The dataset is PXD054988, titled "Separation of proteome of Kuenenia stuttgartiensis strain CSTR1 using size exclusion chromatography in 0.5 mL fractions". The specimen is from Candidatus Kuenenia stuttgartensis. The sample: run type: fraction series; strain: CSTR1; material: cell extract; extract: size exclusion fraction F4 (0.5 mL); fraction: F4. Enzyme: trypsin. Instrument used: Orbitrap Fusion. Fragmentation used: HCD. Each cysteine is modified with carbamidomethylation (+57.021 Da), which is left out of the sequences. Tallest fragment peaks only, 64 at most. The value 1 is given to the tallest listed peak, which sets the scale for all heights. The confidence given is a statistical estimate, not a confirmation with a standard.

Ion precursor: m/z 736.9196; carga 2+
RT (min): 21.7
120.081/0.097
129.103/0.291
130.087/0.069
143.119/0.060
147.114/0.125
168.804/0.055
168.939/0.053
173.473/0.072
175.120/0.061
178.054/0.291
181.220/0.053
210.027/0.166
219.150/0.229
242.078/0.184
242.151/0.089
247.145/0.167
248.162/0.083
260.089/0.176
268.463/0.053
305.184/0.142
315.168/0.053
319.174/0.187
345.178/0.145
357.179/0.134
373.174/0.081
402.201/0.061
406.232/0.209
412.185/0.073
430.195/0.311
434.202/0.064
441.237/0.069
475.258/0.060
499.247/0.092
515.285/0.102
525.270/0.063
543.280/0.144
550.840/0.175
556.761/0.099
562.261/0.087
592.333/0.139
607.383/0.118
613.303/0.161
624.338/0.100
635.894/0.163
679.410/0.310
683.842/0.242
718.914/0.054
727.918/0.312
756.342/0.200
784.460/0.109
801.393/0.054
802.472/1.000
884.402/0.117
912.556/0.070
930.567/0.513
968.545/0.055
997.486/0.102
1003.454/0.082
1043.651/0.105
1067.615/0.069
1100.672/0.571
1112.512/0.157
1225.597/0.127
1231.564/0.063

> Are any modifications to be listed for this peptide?
No, none to report.

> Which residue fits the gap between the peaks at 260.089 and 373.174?
A gap of 113.085 fits leucine or isoleucine (L/I), residue mass 113.084.

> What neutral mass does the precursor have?
From (m/z − 1.00728) × 2 we get 1471.825 Da.

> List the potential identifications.
DSGIGIKPISVTGTK (prob. 99%)

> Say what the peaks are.
147.114 is y1, 248.162 is y2, 305.184 is y3, 406.232 is y4, 592.333 is y6, 802.472 is y8, 930.567 is y9, 1043.651 is y10, 1100.672 is y11, 550.840 is y11^2, 607.383 is y12^2, 635.894 is y13^2, 679.410 is y14^2, 260.089 is b3, 373.174 is b4, 430.195 is b5, 543.280 is b6, 968.545 is b10, 1067.615 is b11, 129.103 is y1-H2O, 130.087 is y1-NH3, 784.460 is y8-H2O, 912.556 is y9-H2O, 242.078 is b3-H2O, 412.185 is b5-H2O, 525.270 is b6-H2O, 345.178 is a4, 402.201 is a5, 515.285 is a6, 727.918 is prec-H2O^2, 315.168 is internal SGIG

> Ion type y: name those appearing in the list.
y1, y2, y3, y4, y6, y8, y9, y10, y11, y12, y13 and y14.

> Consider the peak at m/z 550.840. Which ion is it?
m/z 550.840 = y11^2; the last 11 residues (GIKPISVTGTK), charge 2+.

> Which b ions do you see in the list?
b3, b4, b5, b6, b10 and b11.